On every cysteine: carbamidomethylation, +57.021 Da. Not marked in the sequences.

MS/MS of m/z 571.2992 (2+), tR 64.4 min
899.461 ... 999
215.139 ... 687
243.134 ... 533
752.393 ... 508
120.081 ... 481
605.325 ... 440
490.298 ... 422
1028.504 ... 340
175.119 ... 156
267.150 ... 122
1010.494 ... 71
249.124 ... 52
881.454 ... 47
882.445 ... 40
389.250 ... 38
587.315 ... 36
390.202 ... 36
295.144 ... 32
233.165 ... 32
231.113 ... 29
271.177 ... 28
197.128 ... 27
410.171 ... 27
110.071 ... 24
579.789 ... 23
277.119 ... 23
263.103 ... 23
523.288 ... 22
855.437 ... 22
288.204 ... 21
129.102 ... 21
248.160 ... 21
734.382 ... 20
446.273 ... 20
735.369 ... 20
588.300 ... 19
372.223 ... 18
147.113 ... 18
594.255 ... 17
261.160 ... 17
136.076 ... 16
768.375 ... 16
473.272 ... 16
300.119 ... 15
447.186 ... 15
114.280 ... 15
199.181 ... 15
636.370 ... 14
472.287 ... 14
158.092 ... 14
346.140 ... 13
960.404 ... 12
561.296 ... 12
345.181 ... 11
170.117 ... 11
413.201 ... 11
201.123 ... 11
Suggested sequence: IEFFDTTLR (99%)
Modifications: none; Chemical formula: C53H80N12O16; Calculated monoisotopic mass: 1140.5815 Da; Precursor mass error: +2.0 ppm; Explained intensity: 91%; Bonds covered: 8 of 8; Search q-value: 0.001; Protein match: 2-isopropylmalate synthase (leuA, A0A857DJY6); Taxon: Dehalobacter restrictus; Order not shown by the fragments: none
Annotation:
899.461 ... 999 <y7>
215.139 ... 687 <a2>
243.134 ... 533 <b2>
752.393 ... 508 <y6>
120.081 ... 481 <imm(F)>
605.325 ... 440 <y5>
490.298 ... 422 <y4>
1028.504 ... 340 <y8>
175.119 ... 156 <y1>
267.150 ... 122 <int. FF-CO>
1010.494 ... 71 <y8-H2O>
249.124 ... 52 <int. EF-CO>
881.454 ... 47 <y7-H2O>
882.445 ... 40 <unassigned>
389.250 ... 38 <y3>
587.315 ... 36 <y5-H2O>
390.202 ... 36 <b3>
295.144 ... 32 <int. FF>
233.165 ... 32 <unassigned>
231.113 ... 29 <unassigned>
271.177 ... 28 <y2-NH3>
197.128 ... 27 <unassigned>
410.171 ... 27 <int. FFD>
110.071 ... 24 <unassigned>
579.789 ... 23 <unassigned>
277.119 ... 23 <int. EF>
263.103 ... 23 <int. FD>
523.288 ... 22 <unassigned>
855.437 ... 22 <unassigned>
288.204 ... 21 <y2>
129.102 ... 21 <unassigned>
248.160 ... 21 <unassigned>
734.382 ... 20 <y6-H2O>
446.273 ... 20 <unassigned>
735.369 ... 20 <y6-NH3>
588.300 ... 19 <y5-NH3>
372.223 ... 18 <y3-NH3>
147.113 ... 18 <unassigned>
594.255 ... 17 <unassigned>
261.160 ... 17 <unassigned>
136.076 ... 16 <unassigned>
768.375 ... 16 <unassigned>
473.272 ... 16 <y4-NH3>
300.119 ... 15 <unassigned>
447.186 ... 15 <unassigned>
114.280 ... 15 <unassigned>
199.181 ... 15 <unassigned>
636.370 ... 14 <unassigned>
472.287 ... 14 <y4-H2O>
158.092 ... 14 <y1-NH3>
346.140 ... 13 <unassigned>
960.404 ... 12 <unassigned>
561.296 ... 12 <unassigned>
345.181 ... 11 <unassigned>
170.117 ... 11 <unassigned>
413.201 ... 11 <unassigned>
201.123 ... 11 <unassigned>

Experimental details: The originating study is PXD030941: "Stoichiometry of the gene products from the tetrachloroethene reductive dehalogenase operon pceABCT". Taxonomy: Dehalobacter restrictus. Sonication lysis, ultracentrifugation into soluble and membrane fractions, RapiGest, reduction/alkylation, Trypsin/LysC digestion, C18 stage tip; nanoLC C18 150 min gradient on Orbitrap Exploris 480, DDA top10 HCD. Protease for the digest: trypsin. Acquisition details: instrument Orbitrap Exploris 480, fragmentation HCD.